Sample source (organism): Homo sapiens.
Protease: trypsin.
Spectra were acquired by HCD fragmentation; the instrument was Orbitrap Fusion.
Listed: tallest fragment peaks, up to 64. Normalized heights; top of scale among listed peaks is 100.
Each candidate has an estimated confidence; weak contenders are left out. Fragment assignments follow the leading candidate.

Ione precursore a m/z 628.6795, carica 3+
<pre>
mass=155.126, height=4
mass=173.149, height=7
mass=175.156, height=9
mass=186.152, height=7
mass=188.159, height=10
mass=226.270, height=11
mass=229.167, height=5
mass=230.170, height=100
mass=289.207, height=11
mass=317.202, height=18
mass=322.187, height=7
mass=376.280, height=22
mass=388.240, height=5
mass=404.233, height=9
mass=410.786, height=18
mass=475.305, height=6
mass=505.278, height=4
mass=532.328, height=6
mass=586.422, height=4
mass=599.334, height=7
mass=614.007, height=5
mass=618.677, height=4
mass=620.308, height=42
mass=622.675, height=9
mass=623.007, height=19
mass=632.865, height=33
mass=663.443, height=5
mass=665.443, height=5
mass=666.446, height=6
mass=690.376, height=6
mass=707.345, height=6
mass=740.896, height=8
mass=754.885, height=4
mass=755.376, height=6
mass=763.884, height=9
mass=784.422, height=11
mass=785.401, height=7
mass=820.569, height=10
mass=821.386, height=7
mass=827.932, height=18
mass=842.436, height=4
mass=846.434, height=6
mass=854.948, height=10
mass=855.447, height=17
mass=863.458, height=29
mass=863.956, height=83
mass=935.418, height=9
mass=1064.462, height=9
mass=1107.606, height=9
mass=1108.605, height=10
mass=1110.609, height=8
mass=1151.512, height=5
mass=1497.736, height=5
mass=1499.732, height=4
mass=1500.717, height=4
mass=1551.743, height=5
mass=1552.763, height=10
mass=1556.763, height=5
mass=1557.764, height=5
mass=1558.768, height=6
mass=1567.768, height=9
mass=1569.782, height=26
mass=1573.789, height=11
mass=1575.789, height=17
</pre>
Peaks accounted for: y1 376.280, y3 820.569, y3^2+ 410.786, y4^2+ 475.305, y5^2+ 532.328, y7^2+ 632.865, y8^2+ 690.376, y9^2+ 740.896, y10^2+ 784.422, b1 317.202, b2 404.233, b3 505.278, b4 620.308, b5 707.345, b6 821.386, b7 935.418, b8 1064.462, b9 1151.512, b10^2+ 754.885, a1 289.207, prec-H2O^3+ 622.675, prec-NH3^3+ 623.007, intact tag 230.170
Call: [TMT6plex]-SSTDSNNESK[TMT6plex]K[TMT6plex]
How sure: 0.99
PTMs: a TMT 6/10/11-plex tag on the N-terminus, a TMT 6/10/11-plex tag on K10 and a TMT 6/10/11-plex tag on K11; Elemental formula: C69[13C]12H137N18[15N]3O29; Mass error: -2.0 ppm; Share of listed intensity explained: 47%; Cleavages seen: 10 of 10; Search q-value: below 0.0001; Protein match: Carboxypeptidase D (CPD, O75976); Location: 873-883; Taxon: Homo sapiens; Order not fixed by the main ion series: none